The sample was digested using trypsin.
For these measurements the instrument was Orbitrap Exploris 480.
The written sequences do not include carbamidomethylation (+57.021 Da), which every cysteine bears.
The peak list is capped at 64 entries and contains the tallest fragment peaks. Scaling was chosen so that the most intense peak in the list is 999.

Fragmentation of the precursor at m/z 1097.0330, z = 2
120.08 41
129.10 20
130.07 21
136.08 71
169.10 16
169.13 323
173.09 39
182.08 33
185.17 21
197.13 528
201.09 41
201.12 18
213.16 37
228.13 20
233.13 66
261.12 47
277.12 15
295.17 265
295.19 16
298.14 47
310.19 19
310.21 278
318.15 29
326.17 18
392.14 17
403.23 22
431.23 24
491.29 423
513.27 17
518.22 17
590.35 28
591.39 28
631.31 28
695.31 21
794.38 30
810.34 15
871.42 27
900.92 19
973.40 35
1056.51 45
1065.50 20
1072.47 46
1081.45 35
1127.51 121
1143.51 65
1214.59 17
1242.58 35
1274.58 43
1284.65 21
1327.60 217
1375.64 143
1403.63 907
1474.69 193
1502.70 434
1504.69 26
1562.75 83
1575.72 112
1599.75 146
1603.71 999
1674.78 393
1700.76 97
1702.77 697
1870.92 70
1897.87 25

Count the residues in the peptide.
18 residues in total.

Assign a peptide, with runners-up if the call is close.
  AEPYGIYDRFDFEVPVLY - 0.99

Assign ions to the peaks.
* 120.08 = F immonium
* 136.08 = Y immonium
* 169.13 = VP-28 internal
* 173.09 = a2
* 182.08 = y1
* 185.17 = VL-28 internal
* 197.13 = VP internal
* 201.09 = b2
* 213.16 = VL internal
* 233.13 = PY-28 internal
* 261.12 = PY internal
* 277.12 = FE internal
* 295.17 = y2
* 298.14 = b3
* 310.21 = PVL internal
* 318.15 = PYG internal
* 326.17 = EVP internal
* 392.14 = DFE internal
* 431.23 = PYGI internal
* 491.29 = y4
* 518.22 = b5
* 590.35 = y5
* 631.31 = b6
* 794.38 = b7
* 1065.50 = b9
* 1284.65 = y10
* 1327.60 = b11
* 1562.75 = y12
* 1575.72 = a13
* 1603.71 = b13
* 1674.78 = a14
* 1702.77 = b14

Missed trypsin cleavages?
The enzyme failed to cut after R9, giving a count of 1.